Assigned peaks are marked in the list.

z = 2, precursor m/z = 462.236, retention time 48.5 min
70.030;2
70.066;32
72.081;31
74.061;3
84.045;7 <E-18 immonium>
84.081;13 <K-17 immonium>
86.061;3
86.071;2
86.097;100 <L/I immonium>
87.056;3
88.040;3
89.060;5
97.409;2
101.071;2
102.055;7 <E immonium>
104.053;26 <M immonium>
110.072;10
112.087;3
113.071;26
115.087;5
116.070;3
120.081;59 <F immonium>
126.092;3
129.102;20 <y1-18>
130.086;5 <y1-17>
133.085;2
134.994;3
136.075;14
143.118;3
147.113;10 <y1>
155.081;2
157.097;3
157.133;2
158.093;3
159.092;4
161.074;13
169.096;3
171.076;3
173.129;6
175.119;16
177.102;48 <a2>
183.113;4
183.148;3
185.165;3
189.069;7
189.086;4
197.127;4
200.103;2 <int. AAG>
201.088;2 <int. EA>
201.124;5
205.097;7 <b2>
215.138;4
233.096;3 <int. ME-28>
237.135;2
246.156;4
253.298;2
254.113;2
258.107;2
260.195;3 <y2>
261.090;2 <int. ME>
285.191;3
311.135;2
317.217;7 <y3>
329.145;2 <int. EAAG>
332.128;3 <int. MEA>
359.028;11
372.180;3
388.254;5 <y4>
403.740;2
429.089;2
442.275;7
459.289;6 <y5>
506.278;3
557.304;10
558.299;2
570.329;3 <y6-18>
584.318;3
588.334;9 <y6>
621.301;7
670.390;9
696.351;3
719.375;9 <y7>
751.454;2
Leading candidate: GFMEAAGLK (99%)
Modifications: none
Theoretical neutral mass: 922.4582 Da
Share of listed intensity explained: 52%
Neutral mass: 922.457 Da
Order taken from the database: G1-F2

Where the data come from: Digestion: trypsin. Peptides were fragmented with HCD and the spectra were recorded on Q Exactive.